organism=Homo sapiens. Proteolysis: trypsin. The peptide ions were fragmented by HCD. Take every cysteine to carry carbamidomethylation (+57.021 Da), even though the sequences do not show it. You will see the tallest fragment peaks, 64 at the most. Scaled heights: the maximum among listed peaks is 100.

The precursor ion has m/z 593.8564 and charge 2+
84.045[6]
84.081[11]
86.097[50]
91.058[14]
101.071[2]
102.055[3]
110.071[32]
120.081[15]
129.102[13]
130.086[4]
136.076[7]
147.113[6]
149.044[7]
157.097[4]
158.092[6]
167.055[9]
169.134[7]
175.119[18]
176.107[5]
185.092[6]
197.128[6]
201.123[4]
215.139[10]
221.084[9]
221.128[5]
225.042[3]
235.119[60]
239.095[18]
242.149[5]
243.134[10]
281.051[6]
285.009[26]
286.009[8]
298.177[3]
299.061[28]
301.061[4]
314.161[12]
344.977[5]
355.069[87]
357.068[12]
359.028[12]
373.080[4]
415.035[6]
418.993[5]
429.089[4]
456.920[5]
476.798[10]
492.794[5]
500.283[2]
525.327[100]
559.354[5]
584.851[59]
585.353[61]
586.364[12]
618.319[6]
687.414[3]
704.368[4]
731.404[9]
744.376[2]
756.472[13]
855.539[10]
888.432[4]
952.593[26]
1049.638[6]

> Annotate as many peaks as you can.
175.119  y1 +R
586.364  y6
756.472  y8 +GI
855.539  y9 +V
952.593  y10 +P
476.798  y10²⁺
1049.638  y11 +P
525.327  y11²⁺
235.119  b2 +HP
158.092  y1-NH3
314.161  b3-H2O
584.851  parent-H2O²⁺
129.102  int VG-CO
157.097  int VG
169.134  int PV-CO
197.128  int PV
242.149  int GIA
86.097  imm. L/I
110.071  imm. H
585.353  parent-H2O²⁺ isotope

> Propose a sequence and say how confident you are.
HPPVGIAVAVAR
Certainty: 99%